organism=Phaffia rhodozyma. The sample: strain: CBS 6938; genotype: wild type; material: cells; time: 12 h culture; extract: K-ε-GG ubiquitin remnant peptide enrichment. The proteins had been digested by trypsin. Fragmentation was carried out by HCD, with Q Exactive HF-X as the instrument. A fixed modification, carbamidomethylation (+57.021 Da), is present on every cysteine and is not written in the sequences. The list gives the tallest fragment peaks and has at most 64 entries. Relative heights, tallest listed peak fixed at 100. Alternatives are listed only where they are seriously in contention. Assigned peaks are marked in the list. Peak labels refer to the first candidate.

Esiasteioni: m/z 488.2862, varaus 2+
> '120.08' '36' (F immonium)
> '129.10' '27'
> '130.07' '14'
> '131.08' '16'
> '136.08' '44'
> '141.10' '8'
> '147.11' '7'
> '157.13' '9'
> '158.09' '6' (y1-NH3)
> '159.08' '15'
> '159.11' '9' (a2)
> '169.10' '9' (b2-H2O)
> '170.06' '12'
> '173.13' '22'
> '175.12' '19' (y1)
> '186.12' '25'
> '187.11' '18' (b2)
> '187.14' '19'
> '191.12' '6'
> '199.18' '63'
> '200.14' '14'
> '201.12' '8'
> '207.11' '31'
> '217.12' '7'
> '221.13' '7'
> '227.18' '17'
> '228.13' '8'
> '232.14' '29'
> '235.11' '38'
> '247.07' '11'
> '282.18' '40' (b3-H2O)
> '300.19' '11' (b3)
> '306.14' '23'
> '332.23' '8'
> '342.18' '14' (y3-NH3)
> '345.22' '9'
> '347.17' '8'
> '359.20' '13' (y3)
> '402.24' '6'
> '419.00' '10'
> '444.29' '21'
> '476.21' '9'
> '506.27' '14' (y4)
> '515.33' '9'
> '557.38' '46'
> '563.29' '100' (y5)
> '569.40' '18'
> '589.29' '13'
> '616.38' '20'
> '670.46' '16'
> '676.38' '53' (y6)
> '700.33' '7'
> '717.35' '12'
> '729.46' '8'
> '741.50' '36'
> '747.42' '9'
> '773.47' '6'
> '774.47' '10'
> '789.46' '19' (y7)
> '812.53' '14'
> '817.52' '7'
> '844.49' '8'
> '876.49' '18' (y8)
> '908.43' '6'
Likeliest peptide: VSLIGFPSR
P(correct): 0.99
Formula: C45H74N12O12 | Precursor error: +3.0 ppm | Backbone bonds with an ion: 7 of 8 | Source protein: Eukaryotic translation initiation factor 3 subunit B (PRT1, A0A0F7SQ31) | Protein positions: 389-397 | Measured neutral mass: 974.558 Da
Probably co-isolated: YAAILVIGR (2+, m/z 488.30): 232.14 is y2; 235.11 is b2; 306.14 is b3; 345.22 is y3; 444.29 is y4; 557.38 is y5; 670.46 is y6; 741.50 is y7; 812.53 is y8